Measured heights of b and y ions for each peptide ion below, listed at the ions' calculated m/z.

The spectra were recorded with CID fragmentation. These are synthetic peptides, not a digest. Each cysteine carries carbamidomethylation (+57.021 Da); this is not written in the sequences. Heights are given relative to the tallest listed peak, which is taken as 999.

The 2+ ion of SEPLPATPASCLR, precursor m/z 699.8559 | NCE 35
- 217.08 (10) (b2),
- 288.20 (2) (y2),
- 314.13 (35) (b3),
- 352.18 (3) (y6++),
- 402.71 (2) (y7++),
- 427.22 (138) (b4),
- 438.22 (2) (y8++),
- 448.23 (4) (y3),
- 486.75 (240) (y9++),
- 524.27 (5) (b5),
- 535.27 (10) (y4),
- 543.29 (2) (y10++),
- 591.82 (999) (y11++),
- 595.31 (19) (b6),
- 606.30 (5) (y5),
- 656.34 (3) (y12++),
- 703.36 (13) (y6),
- 793.41 (1) (b8),
- 804.40 (46) (y7),
- 864.45 (2) (b9),
- 875.44 (11) (y8),
- 951.48 (3) (b10),
- 972.49 (651) (y9),
- 1085.58 (9) (y10),
- 1111.51 (1) (b11),
- 1182.63 (30) (y11),
- 1224.59 (4) (b12)

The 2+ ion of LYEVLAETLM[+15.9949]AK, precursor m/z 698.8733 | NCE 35
- 218.15 (38) (y2),
- 277.15 (146) (b2),
- 354.68 (1) (y6++),
- 365.19 (279) (y3),
- 390.20 (5) (y7++),
- 406.20 (189) (b3),
- 446.74 (7) (y8++),
- 478.27 (239) (y4),
- 496.28 (3) (y9++),
- 505.27 (254) (b4),
- 560.80 (58) (y10++),
- 579.32 (333) (y5),
- 618.35 (356) (b5),
- 642.33 (30) (y11++),
- 689.39 (340) (b6),
- 708.36 (349) (y6),
- 779.40 (999) (y7),
- 818.43 (185) (b7),
- 892.48 (634) (y8),
- 919.48 (136) (b8),
- 991.55 (250) (y9),
- 1032.56 (129) (b9),
- 1120.59 (241) (y10),
- 1179.60 (107) (b10),
- 1250.63 (52) (b11),
- 1283.66 (7) (y11)

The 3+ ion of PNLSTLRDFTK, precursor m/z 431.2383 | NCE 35
- 147.11 (34) (y1),
- 198.12 (1) (y3++),
- 212.10 (178) (b2),
- 248.16 (11) (y2),
- 325.19 (54) (b3),
- 333.68 (5) (y5++),
- 390.22 (17) (y6++),
- 391.73 (13) (b7++),
- 395.23 (130) (y3),
- 412.22 (19) (b4),
- 440.75 (88) (y7++),
- 449.24 (115) (b8++),
- 484.26 (293) (y8++),
- 510.26 (16) (y4),
- 513.27 (9) (b5),
- 522.78 (21) (b9++),
- 540.81 (795) (y9++),
- 573.30 (87) (b10++),
- 597.83 (999) (y10++),
- 626.35 (2) (b6),
- 666.36 (6) (y5),
- 779.44 (3) (y6),
- 782.45 (7) (b7),
- 880.49 (14) (y7),
- 897.48 (3) (b8),
- 967.52 (15) (y8),
- 1044.55 (3) (b9)

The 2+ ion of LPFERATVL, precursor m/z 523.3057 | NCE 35
- 211.14 (51) (b2),
- 231.17 (56) (y2),
- 280.18 (1) (y5++),
- 322.18 (2) (b5++),
- 332.22 (4) (y3),
- 357.70 (5) (b6++),
- 358.21 (22) (b3),
- 403.26 (5) (y4),
- 408.22 (70) (b7++),
- 457.76 (419) (b8++),
- 466.76 (999) (y8++),
- 487.26 (18) (b4),
- 559.36 (46) (y5),
- 643.36 (31) (b5),
- 688.40 (86) (y6),
- 714.39 (31) (b6),
- 815.44 (126) (b7),
- 835.47 (290) (y7),
- 914.51 (112) (b8),
- 932.52 (95) (y8)

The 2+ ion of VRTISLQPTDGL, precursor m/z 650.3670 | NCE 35
- 189.12 (2) (y2),
- 256.18 (7) (b2),
- 304.15 (13) (y3),
- 335.72 (1) (b6++),
- 357.22 (2) (b3),
- 399.75 (2) (b7++),
- 405.20 (6) (y4),
- 448.27 (5) (b8++),
- 470.31 (79) (b4),
- 498.80 (7) (b9++),
- 502.25 (767) (y5),
- 556.31 (87) (b10++),
- 557.34 (32) (b5),
- 584.82 (98) (b11++),
- 600.83 (3) (y11++),
- 630.31 (122) (y6),
- 670.42 (182) (b6),
- 743.39 (20) (y7),
- 798.48 (999) (b7),
- 830.43 (62) (y8),
- 895.54 (7) (b8),
- 943.51 (5) (y9),
- 996.58 (47) (b9),
- 1044.56 (17) (y10),
- 1111.61 (19) (b10),
- 1168.63 (4) (b11),
- 1200.66 (1) (y11)

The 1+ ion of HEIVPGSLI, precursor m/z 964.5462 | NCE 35
- 267.11 (3) (b2),
- 332.22 (4) (y3),
- 380.19 (167) (b3),
- 389.24 (4) (y4),
- 479.26 (914) (b4),
- 486.29 (999) (y5),
- 576.31 (18) (b5),
- 585.36 (250) (y6),
- 633.34 (42) (b6),
- 698.44 (17) (y7),
- 720.37 (170) (b7),
- 827.49 (13) (y8),
- 833.45 (600) (b8)